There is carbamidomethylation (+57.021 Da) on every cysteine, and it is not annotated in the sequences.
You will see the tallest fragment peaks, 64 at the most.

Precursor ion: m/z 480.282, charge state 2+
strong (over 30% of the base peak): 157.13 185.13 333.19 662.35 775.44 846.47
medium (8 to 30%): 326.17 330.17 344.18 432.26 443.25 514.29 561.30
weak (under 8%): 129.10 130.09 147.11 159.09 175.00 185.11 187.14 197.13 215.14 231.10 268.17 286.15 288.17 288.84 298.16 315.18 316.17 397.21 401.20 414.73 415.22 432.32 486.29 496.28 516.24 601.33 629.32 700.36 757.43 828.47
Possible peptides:
  IALTEVWK (0.99)
Mods: none
Molecular formula: C46H74N10O12
Calculated monoisotopic mass: 958.5488 Da
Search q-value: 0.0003
Protein match: formate--tetrahydrofolate ligase (fhs_2, A0A380ELJ4)
Protein positions: 197-204
Observed mass: 958.549 Da
Order not fixed by the main ion series: none
Fragment annotation: y(1) 147.11 | y(2) 333.19 | y(3) 432.26 | y(4) 561.30 | y(5) 662.35 | y(6) 775.44 | y(7) 846.47 | b(2) 185.13 | y(1)-H2O 129.10 | y(1)-NH3 130.09 | y(2)-H2O 315.18 | y(2)-NH3 316.17 | y(6)-H2O 757.43 | y(7)-H2O 828.47 | y(7)-H2O++ 414.73 | a(2) 157.13 | internal-LT-CO 187.14 | internal-LT-H2O 197.13 | internal-LT 215.14 | internal-TE 231.10 | internal-LTE-H2O 326.17 | internal-TEV 330.17 | internal-LTE 344.18 | internal-ALTE 415.22 | internal-LTEV 443.25 | internal-TEVW 516.24 | W immonium 159.09

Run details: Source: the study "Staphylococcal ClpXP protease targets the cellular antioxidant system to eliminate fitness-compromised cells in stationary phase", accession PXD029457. The sample is from Staphylococcus aureus. Digestion of the proteins employed trypsin. Measurements were performed with Orbitrap Fusion Lumos as the instrument.